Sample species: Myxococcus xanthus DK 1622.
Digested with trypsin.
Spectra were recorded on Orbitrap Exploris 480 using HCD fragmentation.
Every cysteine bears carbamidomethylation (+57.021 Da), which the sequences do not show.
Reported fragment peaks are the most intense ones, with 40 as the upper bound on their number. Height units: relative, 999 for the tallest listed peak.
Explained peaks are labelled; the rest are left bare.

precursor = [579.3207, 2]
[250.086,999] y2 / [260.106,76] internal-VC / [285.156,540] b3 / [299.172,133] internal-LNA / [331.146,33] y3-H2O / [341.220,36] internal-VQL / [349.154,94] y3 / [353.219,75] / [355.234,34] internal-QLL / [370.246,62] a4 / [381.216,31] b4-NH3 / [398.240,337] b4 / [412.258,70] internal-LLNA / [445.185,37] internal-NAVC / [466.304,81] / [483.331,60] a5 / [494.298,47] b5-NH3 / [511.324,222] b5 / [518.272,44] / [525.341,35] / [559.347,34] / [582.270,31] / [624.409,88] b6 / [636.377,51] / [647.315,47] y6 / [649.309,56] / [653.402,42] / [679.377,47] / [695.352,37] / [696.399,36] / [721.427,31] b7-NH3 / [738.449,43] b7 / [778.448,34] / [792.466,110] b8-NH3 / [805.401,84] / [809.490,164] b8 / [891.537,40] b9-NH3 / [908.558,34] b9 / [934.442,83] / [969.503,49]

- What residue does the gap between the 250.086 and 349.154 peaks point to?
  For a gap of 99.068, the match is valine (V), with residue mass 99.068.

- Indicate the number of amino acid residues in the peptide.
  The peptide is 11 residues long.

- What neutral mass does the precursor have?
  Using (m/z − 1.00728) × 2, the mass is 1156.627 Da.

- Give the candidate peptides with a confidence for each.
  GVQLLLNAVCA 0.99

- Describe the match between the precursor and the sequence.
  The theoretical m/z is 579.3210, which gives an error of -0.5 ppm.

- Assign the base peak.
  The signal at m/z 250.086 is annotated y2: the last 2 residues (CA), charge 1+.

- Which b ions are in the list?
  b3, b4, b5, b6, b7, b8 and b9.

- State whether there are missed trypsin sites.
  No, none.